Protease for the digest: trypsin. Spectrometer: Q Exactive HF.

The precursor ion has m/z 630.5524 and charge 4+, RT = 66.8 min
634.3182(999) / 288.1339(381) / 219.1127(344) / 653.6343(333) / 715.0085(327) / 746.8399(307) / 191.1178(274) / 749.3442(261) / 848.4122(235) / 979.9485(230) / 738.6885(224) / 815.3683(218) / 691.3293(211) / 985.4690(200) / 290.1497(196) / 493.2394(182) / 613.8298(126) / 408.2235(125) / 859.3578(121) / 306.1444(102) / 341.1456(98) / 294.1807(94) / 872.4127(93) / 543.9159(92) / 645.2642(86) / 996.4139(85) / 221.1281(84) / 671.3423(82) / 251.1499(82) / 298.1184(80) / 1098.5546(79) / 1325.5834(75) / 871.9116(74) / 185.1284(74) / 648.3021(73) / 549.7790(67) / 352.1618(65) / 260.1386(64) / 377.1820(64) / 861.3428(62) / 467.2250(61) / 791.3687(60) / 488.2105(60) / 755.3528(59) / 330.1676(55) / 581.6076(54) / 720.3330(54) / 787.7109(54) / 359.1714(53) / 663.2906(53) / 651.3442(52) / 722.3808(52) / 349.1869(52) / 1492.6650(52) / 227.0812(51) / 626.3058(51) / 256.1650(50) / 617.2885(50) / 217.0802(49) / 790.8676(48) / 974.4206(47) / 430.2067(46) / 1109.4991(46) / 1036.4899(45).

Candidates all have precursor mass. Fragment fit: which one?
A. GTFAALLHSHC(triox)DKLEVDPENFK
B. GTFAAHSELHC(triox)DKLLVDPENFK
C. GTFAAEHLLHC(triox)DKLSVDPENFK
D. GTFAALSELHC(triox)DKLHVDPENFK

GTFAALSELHC(triox)DKLHVDPENFK (D). Ion types: b and y; matched: 14 for A, 12 for B, 12 for C and 26 for D.

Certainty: 0.90
Annotation: 185.1284 [internal AL], 191.1178 [internal FA-CO], 217.0802 [internal SE], 219.1127 [internal FA], 251.1499 [internal LH], 256.1650 [internal AAL], 288.1339 [b3-H2O], 290.1497 [internal FAA], 294.1807 [y2], 306.1444 [b3], 330.1676 [internal LSE], 341.1456 [internal PEN], 349.1869 [a4], 352.1618 [internal HVD], 359.1714 [b4-H2O], 377.1820 [b4], 408.2235 [y3], 430.2067 [b5-H2O], 467.2250 [internal SELH], 488.2105 [internal PENF], 493.2394 [y8++], 543.9159 [y13+++], 549.7790 [y9++], 581.6076 [y14+++], 613.8298 [y10++], 617.2885 [y5-NH3], 634.3182 [y5], 653.6343 [y16+++], 671.3423 [y11++], 691.3293 [y17+++], 715.0085 [y18+++], 738.6885 [y19+++], 746.8399 [y12++], 749.3442 [y6], 787.7109 [y20+++], 815.3683 [y13++], 848.4122 [y7], 871.9116 [y14++], 872.4127 [y14++ 13C], 979.9485 [y16++], 985.4690 [y8], 1036.4899 [y17++], 1098.5546 [y9], 1492.6650 [y12]